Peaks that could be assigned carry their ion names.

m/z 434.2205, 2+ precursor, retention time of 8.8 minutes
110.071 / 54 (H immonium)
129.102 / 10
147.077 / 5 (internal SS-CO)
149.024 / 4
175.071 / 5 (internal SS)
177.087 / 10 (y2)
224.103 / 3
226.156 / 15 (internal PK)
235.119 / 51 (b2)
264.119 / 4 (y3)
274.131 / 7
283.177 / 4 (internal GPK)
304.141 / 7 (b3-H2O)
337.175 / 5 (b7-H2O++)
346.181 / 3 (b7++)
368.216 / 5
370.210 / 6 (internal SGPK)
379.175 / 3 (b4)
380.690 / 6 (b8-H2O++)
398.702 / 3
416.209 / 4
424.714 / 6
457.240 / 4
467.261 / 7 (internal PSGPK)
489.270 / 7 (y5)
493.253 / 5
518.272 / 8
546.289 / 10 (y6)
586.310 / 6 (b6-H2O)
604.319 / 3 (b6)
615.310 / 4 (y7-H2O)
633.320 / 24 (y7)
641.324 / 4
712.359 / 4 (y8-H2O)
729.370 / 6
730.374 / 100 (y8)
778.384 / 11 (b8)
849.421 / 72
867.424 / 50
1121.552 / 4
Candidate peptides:
1. HPSGPKSSA (prob. 99%)
PTMs: none; Molecular formula: C36H58N12O13; Calculated mass: 866.4246 Da; Precursor mass error: +2.1 ppm; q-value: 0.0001; Source protein: Sorting nexin-18 (SNX18, Q96RF0); Protein's organism: Homo sapiens; Measured neutral mass: 866.426 Da

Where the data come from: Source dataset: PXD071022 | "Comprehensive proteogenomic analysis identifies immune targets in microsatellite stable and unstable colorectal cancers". Taxon: Homo sapiens. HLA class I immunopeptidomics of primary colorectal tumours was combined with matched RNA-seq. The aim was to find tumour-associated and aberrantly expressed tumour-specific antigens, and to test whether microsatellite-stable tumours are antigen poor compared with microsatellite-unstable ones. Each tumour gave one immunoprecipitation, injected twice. Recorded for this sample: material: primary tumor tissue (colon); clinical group: colorectal adenocarcinoma; extract: HLA class I peptides (W6/32 immunoprecipitation). The peptides went into the measurement without being digested by a protease. Instrument of acquisition: Orbitrap Ascend.